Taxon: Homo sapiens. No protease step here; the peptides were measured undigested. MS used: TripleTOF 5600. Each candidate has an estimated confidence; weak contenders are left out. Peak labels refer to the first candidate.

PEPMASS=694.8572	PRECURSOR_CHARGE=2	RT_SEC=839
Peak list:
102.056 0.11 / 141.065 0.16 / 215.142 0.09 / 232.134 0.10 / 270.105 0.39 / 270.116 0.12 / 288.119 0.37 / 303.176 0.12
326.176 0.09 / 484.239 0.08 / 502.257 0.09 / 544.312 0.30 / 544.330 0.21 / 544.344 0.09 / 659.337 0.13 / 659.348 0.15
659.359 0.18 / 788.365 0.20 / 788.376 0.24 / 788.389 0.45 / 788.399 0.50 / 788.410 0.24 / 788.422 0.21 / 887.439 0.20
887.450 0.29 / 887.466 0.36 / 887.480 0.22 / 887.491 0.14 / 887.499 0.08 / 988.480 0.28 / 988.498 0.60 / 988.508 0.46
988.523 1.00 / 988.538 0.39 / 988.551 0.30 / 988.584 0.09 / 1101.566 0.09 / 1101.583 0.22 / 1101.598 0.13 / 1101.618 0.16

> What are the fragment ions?
y2 +RG at 232.134 | y3 +A at 303.176 | y5 +QL at 544.312 | y6 +D at 659.348 | y7 +E at 788.389 | y8 +V at 887.466 | y9 +T at 988.508 | y10 +I at 1101.583 | b3 +GTE at 288.119 | b5 +IT at 502.257 | b2-H2O at 141.065 | b3-H2O at 270.105 | b5-H2O at 484.239 | immonium E at 102.056

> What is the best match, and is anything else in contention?
#1 GTEITVEDQLARG: 99%

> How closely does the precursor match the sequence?
The m/z should be 694.8544 in theory, so the error is +4.0 ppm.

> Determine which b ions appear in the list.
b3 and b5.

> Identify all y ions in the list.
y2, y3, y5, y6, y7, y8, y9 and y10.

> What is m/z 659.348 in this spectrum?
That's y6 at m/z 659.348, in other words the last 6 residues (DQLARG), charge 1+.